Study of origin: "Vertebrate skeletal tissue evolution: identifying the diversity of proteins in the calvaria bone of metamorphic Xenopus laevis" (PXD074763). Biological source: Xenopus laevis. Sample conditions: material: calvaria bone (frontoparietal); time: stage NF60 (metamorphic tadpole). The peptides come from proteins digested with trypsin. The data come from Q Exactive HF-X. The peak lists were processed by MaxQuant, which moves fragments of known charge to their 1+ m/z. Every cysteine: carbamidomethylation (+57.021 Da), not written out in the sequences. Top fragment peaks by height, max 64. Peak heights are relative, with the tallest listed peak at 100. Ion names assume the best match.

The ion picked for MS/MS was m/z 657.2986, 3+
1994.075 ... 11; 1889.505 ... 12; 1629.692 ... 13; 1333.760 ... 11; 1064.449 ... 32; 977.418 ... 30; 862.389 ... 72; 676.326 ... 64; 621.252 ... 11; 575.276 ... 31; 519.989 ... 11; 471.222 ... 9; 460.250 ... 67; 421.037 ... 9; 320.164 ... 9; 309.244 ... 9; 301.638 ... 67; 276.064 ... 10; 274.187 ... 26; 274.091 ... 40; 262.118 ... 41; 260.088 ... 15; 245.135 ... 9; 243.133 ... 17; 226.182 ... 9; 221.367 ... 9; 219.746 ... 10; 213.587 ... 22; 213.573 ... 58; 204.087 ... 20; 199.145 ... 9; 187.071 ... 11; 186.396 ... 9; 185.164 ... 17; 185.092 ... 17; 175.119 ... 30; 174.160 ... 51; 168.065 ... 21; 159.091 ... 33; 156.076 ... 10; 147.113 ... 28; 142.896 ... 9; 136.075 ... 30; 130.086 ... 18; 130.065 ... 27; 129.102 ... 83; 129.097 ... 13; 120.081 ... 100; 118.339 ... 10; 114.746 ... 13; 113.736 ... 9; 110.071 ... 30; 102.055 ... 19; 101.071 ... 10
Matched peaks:
175.119	y1 +R
274.187	y2 +V
460.250	y4 +GE
575.276	y5 +D
676.326	y6 +T
862.389	y8 +GE
977.418	y9 +D
1064.449	y10 +S
262.118	b2 +FN
260.088	internal-SDG
102.055	imm E
120.081	imm F
Sequence: FNMGTLELSDGETDGEVR [99%]
PTMs: none
Molecular formula: C81H128N22O33S
Monoisotopic mass: 1968.8735 Da
Mass error: +0.2 ppm
Bonds covered: 9 of 17
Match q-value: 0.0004